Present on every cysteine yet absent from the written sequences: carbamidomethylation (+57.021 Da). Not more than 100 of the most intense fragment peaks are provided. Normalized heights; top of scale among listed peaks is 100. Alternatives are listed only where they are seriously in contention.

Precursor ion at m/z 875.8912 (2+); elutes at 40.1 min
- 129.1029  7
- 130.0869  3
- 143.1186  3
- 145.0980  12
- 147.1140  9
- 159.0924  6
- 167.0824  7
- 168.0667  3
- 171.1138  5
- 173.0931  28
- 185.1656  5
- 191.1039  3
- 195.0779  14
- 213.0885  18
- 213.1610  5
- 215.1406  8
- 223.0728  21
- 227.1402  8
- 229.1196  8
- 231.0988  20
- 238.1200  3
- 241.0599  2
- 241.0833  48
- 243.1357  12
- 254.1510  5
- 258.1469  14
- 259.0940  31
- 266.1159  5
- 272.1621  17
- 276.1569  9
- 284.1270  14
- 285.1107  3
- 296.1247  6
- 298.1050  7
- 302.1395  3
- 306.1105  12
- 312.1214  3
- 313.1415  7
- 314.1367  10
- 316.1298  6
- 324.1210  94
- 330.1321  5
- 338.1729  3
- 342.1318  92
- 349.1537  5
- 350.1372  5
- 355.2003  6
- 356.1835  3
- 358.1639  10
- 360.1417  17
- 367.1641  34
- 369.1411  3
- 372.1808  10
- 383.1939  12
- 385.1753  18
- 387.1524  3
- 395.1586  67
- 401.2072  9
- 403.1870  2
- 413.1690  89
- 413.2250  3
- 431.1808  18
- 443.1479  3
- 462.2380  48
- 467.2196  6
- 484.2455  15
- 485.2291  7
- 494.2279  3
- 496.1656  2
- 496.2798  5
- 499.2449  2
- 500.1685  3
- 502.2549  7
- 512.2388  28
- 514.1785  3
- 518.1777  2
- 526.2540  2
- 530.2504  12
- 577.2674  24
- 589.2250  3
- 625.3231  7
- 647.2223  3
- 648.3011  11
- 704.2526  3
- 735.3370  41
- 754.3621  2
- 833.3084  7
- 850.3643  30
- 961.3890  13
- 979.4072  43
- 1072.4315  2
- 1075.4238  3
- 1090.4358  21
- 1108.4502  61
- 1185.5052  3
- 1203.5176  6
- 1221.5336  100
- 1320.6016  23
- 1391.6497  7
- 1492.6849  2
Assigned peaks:
147.11  y1 +K
276.16  y2 +E
462.24  y3 +W
577.27  y4 +D
648.30  y5 +A
735.34  y6 +S
850.36  y7 +D
979.41  y8 +E
1108.45  y9 +E
1221.53  y10 +L
1320.60  y11 +V
1391.65  y12 +A
1492.68  y13 +T
259.09  b2 +EE
360.14  b3 +T
431.18  b4 +A
530.25  b5 +V
129.10  y1-H2O
130.09  y1-NH3
258.15  y2-H2O
961.39  y8-H2O
1090.44  y9-H2O
1203.52  y10-H2O
241.08  b2-H2O
342.13  b3-H2O
413.17  b4-H2O
512.24  b5-H2O
625.32  b6-H2O
754.36  b7-H2O
231.10  a2
403.19  a4
502.25  a5
143.12  internal AV-CO
145.10  internal TA-CO
171.11  internal AV
173.09  internal TA
185.17  internal VL-CO
213.16  internal VL
215.14  internal LE-CO
243.14  internal LE
254.15  internal TAV-H2O
272.16  internal TAV
284.13  internal ETA-H2O
302.14  internal ETA
316.13  internal WE
372.18  internal LEE
401.21  internal ETAV
159.09  imm W
Possible peptides: {"EETAVLEEDSADWEK": 0.99}
Chemical formula: C74H111N17O32
Monoisotopic mass: 1749.7581 Da
Bond coverage: 13 of 14
Organism: Homo sapiens
Observed mass: 1749.768 Da

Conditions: The origin of the sample is Homo sapiens. Fragmentation was done with HCD.